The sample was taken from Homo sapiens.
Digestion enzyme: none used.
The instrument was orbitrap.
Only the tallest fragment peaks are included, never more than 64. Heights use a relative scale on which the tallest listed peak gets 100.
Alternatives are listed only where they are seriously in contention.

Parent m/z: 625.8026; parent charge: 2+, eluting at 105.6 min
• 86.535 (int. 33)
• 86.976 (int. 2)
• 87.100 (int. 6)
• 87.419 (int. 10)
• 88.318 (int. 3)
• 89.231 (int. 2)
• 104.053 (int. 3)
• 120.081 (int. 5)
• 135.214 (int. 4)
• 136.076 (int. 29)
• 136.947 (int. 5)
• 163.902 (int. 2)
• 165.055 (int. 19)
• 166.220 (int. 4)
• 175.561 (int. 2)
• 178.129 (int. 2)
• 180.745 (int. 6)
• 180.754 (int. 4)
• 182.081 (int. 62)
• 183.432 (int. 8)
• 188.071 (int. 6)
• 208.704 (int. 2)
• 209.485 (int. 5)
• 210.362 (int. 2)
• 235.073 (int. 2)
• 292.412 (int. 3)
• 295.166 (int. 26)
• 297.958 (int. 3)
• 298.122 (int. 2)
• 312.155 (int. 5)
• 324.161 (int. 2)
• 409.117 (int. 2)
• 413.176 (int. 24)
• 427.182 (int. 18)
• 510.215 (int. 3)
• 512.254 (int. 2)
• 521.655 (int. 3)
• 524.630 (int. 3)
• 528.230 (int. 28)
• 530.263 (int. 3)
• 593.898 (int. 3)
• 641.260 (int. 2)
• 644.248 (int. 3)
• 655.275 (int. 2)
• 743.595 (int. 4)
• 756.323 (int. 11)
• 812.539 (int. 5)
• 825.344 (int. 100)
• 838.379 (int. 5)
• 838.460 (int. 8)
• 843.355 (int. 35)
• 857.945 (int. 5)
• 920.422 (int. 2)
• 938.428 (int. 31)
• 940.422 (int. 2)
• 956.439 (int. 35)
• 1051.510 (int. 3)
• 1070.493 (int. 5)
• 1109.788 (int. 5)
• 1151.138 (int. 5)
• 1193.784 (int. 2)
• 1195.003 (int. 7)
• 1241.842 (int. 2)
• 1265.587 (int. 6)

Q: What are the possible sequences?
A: {"TPVDDPMSLLY": "very high"}

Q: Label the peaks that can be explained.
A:
ion	m/z
imm(M)	104.053
imm(Y)	136.076
y1	182.081
y2	295.166
int(PVD)	312.155
int(PVDD)	427.182
b5-H2O	510.215
b5	528.230
int(PVDDPM)	655.275
b7	756.323
b8-H2O	825.344
b8	843.355
b9-H2O	938.428
b9	956.439
b10-H2O	1051.510

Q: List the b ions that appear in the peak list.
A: b5, b7, b8 and b9.

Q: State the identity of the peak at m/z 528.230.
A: Ion b5 is the peak at m/z 528.230: the first 5 residues (TPVDD), charge 1+.

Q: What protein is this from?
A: DNA-binding protein inhibitor ID-2 (ID2, Q02363), residues 27 to 37.

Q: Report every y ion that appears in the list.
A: y1 and y2.